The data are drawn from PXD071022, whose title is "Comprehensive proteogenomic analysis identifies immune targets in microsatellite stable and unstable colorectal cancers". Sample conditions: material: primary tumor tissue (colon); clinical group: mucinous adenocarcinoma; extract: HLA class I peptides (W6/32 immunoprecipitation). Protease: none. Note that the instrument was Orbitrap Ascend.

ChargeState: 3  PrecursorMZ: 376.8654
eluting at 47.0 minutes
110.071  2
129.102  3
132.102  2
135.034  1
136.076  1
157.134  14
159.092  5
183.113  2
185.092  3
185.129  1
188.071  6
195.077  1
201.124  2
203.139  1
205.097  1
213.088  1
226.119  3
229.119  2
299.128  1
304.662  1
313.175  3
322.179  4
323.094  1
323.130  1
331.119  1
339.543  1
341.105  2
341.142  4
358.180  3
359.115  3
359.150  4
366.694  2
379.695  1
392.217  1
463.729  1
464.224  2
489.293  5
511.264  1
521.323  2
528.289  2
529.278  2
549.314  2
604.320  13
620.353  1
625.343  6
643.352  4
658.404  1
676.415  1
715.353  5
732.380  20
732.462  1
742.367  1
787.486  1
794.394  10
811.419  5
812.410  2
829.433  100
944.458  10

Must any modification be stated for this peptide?
No.

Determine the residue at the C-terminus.
W = tryptophan.

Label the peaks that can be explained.
y1 +W 205.10, y3 +RK 489.29, y4 +D 604.32, y5 +Q 732.38, y5^2+ 366.69, y6 +P 829.43, y7 +D 944.46, y8^2+ +L 529.28, b2 +AL 185.13, y5-17 715.35, y5-17^2+ 358.18, y6-18 811.42, y6-17 812.41, y7-18^2+ 463.73, y7-17^2+ 464.22, a2 157.13, int DP-28 185.09, int LD-28 201.12, int DP 213.09, int PQ 226.12, int LD 229.12, int QDRK 528.29, int PQDRK 625.34, W immonium 159.09

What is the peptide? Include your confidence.
1) ALDPQDRKW, 99%

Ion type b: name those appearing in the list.
b2.